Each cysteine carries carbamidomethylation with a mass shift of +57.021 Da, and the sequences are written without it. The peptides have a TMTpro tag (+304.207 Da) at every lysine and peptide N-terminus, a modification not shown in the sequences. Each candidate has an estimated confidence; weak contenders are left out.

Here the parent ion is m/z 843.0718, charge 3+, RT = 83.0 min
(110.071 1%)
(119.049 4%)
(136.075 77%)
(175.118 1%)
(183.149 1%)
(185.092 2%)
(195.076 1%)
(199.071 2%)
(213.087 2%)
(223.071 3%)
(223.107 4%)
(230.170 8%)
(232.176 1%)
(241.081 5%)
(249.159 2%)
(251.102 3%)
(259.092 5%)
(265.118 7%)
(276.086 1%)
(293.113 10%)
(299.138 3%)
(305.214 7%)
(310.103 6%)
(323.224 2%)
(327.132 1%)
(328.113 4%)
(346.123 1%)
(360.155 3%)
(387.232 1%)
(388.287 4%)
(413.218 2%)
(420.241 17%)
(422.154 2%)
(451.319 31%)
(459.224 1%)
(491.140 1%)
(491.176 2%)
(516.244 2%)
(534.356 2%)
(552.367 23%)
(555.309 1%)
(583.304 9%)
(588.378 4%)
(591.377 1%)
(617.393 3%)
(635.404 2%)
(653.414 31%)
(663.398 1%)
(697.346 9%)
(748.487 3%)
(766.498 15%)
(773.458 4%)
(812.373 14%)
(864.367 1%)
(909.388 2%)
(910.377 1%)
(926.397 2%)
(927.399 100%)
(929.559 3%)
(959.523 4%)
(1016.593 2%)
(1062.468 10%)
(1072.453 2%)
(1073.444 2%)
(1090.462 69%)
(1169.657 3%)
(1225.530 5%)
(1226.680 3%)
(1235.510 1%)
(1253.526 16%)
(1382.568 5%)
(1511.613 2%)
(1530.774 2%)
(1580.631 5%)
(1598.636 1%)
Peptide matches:
1. DYNDDYYEESYLTTK: high
PTMs: only the fixed ones
Molecular formula: C101[13C]14H165N19[15N]4O40
Mass error: +0.0 ppm
Matched intensity: 86%
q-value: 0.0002
Source protein: Emerin (Emd, O08579)
Precursor neutral mass: 2526.194 Da
Stretches of unproven order: none
Identified fragments:
| m/z | ion |
|---|---|
| 136.075 | immonium Y |
| 223.107 | int. SY-CO |
| 241.081 | int. EE-H2O |
| 251.102 | int. SY |
| 259.092 | int. EE |
| 265.118 | int. YE-CO |
| 293.113 | int. YE |
| 299.138 | int. YY-CO |
| 305.214 | cleaved tag |
| 327.132 | int. YY |
| 328.113 | int. EES-H2O |
| 346.123 | int. EES |
| 420.241 | b1 |
| 422.154 | int. YEE |
| 451.319 | y1 |
| 534.356 | y2-H2O |
| 552.367 | y2 |
| 555.309 | a2 |
| 583.304 | b2 |
| 635.404 | y3-H2O |
| 653.414 | y3 |
| 697.346 | b3 |
| 748.487 | y4-H2O |
| 766.498 | y4 |
| 812.373 | b4 |
| 909.388 | b5-H2O |
| 910.377 | b5-NH3 |
| 927.399 | b5 |
| 929.559 | y5 |
| 1016.593 | y6 |
| 1062.468 | a6 |
| 1072.453 | b6-H2O |
| 1073.444 | b6-NH3 |
| 1090.462 | b6 |
| 1225.530 | a7 |
| 1235.510 | b7-H2O |
| 1253.526 | b7 |
| 1382.568 | b8 |
| 1511.613 | b9 |
| 1580.631 | b10-H2O |
| 1598.636 | b10 |

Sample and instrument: Derived from Mus musculus. The sample: material: chondrocytes; extract: total protein (unenriched); fraction: 01. Peptides were produced with trypsin as the protease. Acquisition was done on Orbitrap Fusion Lumos.